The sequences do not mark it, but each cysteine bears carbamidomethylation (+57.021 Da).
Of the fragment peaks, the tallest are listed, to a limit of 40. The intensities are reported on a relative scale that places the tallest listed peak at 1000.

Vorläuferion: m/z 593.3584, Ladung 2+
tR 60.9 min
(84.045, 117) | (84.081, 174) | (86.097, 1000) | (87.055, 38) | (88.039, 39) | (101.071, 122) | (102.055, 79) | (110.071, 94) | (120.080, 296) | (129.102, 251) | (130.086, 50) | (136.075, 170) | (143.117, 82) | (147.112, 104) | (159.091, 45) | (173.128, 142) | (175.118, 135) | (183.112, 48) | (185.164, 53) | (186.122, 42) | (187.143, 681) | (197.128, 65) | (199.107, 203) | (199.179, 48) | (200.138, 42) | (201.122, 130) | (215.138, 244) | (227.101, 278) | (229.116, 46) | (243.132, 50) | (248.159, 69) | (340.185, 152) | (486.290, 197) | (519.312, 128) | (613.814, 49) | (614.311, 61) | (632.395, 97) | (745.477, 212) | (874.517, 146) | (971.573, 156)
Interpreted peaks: y1+ at 147.112, y2+ at 248.159, y5+ at 519.312, y6+ at 632.395, y7+ at 745.477, y8+ at 874.517, y9+ at 971.573, y9++ at 486.290, b2+ at 215.138, y1-H2O+ at 129.102, y1-NH3+ at 130.086, b2-H2O+ at 197.128, a2+ at 187.143, int(IS-CO) at 173.128, int(IS-H2O) at 183.112, int(PE-CO) at 199.107, int(IS) at 201.122, int(PE) at 227.101, int(EL) at 243.132, int(IPE) at 340.185, imm E-H2O at 84.045, imm K-NH3 at 84.081, imm L/I at 86.097, imm E at 102.055
Matches:
1. TIPELISLATK [0.99]
Formula: C54H96N12O17 | Precursor error: +0.5 ppm | Explained intensity: 78% | From protein: Glutathione peroxidase (PHATRDRAFT_50476, B7GE81) | Location: 218-228 | Protein's organism: Phaeodactylum tricornutum

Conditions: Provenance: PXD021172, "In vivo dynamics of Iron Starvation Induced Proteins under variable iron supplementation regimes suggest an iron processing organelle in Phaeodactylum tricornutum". The sample was taken from Phaeodactylum tricornutum. Conditions of this sample: material: cells. Enzyme used for proteolysis: trypsin. Which instrument? Q Exactive Plus.